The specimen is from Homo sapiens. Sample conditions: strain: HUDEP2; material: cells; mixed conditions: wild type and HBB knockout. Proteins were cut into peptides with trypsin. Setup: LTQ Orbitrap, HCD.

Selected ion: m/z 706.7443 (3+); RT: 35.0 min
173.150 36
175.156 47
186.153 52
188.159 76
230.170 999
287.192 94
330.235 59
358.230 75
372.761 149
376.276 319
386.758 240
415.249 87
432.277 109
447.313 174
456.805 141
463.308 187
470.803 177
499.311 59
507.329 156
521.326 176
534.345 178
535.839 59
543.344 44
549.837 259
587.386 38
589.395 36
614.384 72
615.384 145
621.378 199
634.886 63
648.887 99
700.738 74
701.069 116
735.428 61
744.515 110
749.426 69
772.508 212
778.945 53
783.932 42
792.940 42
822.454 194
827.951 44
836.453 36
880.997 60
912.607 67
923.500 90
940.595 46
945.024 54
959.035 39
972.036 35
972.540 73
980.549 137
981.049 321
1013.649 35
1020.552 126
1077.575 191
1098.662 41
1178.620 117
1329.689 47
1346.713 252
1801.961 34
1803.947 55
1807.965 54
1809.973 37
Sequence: (tmt)-GAGK(tmt)PATGPTNSSSAK(tmt) [high]
PTMs: a TMT 6/10/11-plex tag on the N-terminus, a TMT 6/10/11-plex tag on K4 and a TMT 6/10/11-plex tag on K16; Chemical formula: C82[13C]12H159N22[15N]3O29; Calculated mass: 2117.2049 Da; Species: Homo sapiens
Identified fragments:
173.150 36 ?
175.156 47 ?
186.153 52 ?
188.159 76 ?
230.170 999 cleaved tag
287.192 94 b1
330.235 59 a2
358.230 75 b2
372.761 149 ?
376.276 319 y1
386.758 240 b4++
415.249 87 b3
432.277 109 ?
447.313 174 y2
456.805 141 ?
463.308 187 ?
470.803 177 b6++
499.311 59 ?
507.329 156 ?
521.326 176 b7++
534.345 178 y3
535.839 59 ?
543.344 44 ?
549.837 259 b8++
587.386 38 ?
589.395 36 ?
614.384 72 ?
615.384 145 ?
621.378 199 y4
634.886 63 ?
648.887 99 b10++
700.738 74 precursor-H2O+++
701.069 116 precursor-NH3+++
735.428 61 ?
744.515 110 a4
749.426 69 b12++
772.508 212 b4
778.945 53 ?
783.932 42 b13-H2O++
792.940 42 b13++
822.454 194 y6
827.951 44 b14-NH3++
836.453 36 b14++
880.997 60 y14++
912.607 67 a6
923.500 90 y7
940.595 46 b6
945.024 54 ?
959.035 39 ?
972.036 35 ?
972.540 73 ?
980.549 137 ?
981.049 321 ?
1013.649 35 ?
1020.552 126 y8
1077.575 191 y9
1098.662 41 b8
1178.620 117 y10
1329.689 47 y12-NH3
1346.713 252 y12
1801.961 34 ?
1803.947 55 ?
1807.965 54 ?
1809.973 37 ?